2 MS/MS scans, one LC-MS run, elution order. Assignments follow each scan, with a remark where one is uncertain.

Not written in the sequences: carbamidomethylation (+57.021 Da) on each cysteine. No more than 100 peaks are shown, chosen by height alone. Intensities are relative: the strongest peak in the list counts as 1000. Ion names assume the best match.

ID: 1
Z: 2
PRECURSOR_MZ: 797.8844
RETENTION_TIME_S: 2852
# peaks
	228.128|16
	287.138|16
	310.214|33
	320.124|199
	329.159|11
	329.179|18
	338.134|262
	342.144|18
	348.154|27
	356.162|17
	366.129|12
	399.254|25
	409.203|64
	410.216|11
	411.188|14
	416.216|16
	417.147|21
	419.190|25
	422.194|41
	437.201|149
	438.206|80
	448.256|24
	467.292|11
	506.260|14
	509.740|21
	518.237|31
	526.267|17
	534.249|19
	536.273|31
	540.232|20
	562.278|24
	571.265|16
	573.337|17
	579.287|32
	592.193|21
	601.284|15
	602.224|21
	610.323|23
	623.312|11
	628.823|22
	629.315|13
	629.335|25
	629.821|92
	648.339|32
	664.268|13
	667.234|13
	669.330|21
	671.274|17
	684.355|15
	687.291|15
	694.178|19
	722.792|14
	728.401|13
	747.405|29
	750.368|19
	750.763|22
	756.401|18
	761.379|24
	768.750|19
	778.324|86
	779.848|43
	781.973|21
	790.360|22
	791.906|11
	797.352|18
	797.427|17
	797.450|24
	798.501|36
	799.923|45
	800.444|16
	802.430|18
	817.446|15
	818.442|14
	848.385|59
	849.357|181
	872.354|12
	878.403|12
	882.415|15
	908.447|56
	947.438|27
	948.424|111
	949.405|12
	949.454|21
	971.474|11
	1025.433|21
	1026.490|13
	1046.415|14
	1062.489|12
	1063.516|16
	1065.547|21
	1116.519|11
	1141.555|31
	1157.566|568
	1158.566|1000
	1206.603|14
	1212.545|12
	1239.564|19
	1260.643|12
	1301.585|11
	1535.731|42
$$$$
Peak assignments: 664.268 y6 | 778.324 y7 +N | 849.357 y8 +A | 948.424 y9 +V | 1158.566 y11 +PL | 629.315 y12 2+ +V | 338.134 b3 +SSY | 437.201 b4 +V | 534.249 b5 +P | 817.446 b8 +LVA | 1141.555 y11-NH3 | 571.265 y11-NH3 2+ | 320.124 b3-H2O | 419.190 b4-H2O | 629.335 b6-H2O | 728.401 b7-H2O | 1116.519 b11-NH3 | 506.260 a5 | 310.214 internal VPL | 438.206 b4 isotope | 818.442 b8 isotope
Assignment: SSYVPLVANDSAEN[+0.9840]K (55%); SSYVPLVAN[+0.9840]DSAENK (25%)
The peaks do not settle the modification site.
Neutral mass: 1593.754 Da

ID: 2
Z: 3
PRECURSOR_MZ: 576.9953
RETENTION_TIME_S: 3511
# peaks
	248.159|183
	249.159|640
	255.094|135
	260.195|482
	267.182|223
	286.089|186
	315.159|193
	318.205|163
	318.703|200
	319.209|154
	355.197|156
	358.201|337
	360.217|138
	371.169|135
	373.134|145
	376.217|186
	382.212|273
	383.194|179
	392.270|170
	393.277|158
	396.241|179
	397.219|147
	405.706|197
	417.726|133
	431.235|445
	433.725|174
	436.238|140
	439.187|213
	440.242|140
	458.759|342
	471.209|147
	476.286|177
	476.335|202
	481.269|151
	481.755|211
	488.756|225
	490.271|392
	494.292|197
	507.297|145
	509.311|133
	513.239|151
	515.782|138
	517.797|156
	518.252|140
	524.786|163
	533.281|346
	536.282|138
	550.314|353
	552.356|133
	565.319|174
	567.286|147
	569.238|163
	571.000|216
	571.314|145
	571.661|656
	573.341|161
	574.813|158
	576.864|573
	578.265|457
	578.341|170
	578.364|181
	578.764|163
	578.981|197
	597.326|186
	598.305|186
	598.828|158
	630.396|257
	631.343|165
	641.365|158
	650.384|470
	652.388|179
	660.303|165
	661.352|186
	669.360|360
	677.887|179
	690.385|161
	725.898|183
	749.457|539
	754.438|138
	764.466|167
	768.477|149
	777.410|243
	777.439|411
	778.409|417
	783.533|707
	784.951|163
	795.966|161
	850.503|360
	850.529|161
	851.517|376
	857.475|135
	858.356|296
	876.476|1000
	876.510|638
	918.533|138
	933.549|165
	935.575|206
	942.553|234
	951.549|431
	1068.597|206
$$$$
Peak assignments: 260.195 y2 +LK | 650.384 y5 +NYI | 749.457 y6 +V | 850.503 y7 +T | 951.549 y8 +T | 476.286 y8 2+ | 795.966 y14 2+ | 550.314 b5 | 777.439 b7 +LN | 490.271 b9 2+ +TT | 933.549 y8-H2O | 524.786 y9-NH3 2+ | 533.281 b5-NH3 | 431.235 b8-NH3 2+ | 481.269 b9-H2O 2+ | 481.755 b9-NH3 2+ | 669.360 b12-H2O 2+ | 725.898 b13-H2O 2+ | 571.000 p-NH3 3+
Assignment: HKNLGLNTTVNYILK selected as M+1 (75%); HKNLGLN[+0.9840]TTVNYILK (15%)
The 1 Da shift has two readings: isotope or deamidation.
Neutral mass: 1727.964 Da (M+1 peak)

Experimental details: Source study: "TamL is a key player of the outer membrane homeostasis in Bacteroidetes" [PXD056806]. Taxonomy: Flavobacterium johnsoniae. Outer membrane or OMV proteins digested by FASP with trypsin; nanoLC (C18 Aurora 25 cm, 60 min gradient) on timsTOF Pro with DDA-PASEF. Recorded for this sample: medium: CYE medium. Digestion protease: trypsin. MS instrument: timsTOF Pro.